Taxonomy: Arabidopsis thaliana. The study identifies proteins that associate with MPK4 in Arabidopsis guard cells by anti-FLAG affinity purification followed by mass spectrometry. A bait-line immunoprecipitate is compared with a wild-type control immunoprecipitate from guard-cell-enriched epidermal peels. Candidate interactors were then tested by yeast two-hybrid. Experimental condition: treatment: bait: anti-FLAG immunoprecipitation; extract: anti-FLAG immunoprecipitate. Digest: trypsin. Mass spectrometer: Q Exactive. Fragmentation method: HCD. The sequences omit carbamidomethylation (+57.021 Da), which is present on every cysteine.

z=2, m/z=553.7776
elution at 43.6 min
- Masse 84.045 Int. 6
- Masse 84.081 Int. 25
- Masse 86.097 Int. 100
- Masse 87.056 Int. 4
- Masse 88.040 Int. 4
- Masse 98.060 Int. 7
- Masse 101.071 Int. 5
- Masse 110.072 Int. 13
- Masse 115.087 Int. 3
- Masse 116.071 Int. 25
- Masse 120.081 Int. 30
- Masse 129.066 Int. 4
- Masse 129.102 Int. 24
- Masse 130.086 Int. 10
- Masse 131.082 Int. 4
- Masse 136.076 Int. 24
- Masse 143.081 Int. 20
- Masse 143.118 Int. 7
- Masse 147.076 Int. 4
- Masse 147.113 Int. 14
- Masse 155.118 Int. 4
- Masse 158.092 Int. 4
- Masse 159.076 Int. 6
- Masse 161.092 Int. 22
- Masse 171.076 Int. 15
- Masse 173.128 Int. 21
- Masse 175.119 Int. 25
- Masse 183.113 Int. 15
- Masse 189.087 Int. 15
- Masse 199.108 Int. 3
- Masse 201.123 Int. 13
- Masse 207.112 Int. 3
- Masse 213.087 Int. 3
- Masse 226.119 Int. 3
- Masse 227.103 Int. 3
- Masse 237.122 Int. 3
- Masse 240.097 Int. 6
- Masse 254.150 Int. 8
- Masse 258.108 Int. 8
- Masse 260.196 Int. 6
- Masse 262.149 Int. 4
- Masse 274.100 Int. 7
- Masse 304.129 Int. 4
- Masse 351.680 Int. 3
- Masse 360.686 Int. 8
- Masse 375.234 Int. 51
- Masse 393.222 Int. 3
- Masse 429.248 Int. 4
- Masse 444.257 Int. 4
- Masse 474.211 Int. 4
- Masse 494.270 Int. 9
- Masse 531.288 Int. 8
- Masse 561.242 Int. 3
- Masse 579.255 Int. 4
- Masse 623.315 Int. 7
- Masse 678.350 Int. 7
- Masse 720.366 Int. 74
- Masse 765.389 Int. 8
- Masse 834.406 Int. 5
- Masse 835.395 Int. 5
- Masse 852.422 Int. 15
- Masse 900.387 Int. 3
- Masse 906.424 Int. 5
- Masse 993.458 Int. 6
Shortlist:
  LSADPETFAR 0.99
PTMs: none
Formula: C48H75N13O17
Share of listed intensity explained: 48%
Cleavages seen: 8 of 9
Precursor neutral mass: 1105.541 Da
Fragment ions:
84.045,imm E-H2O
86.097,imm L/I
88.040,imm D
120.081,imm F
131.082,internal SA-CO
158.092,y1-NH3
159.076,internal SA
173.128,a2
175.119,y1
183.113,b2-H2O
199.108,internal PE-CO
201.123,b2
213.087,internal DP
227.103,internal PE
254.150,b3-H2O
351.680,y6-H2O++
360.686,y6++
393.222,y3
494.270,y4
623.315,y5
720.366,y6
835.395,y7
906.424,y8
993.458,y9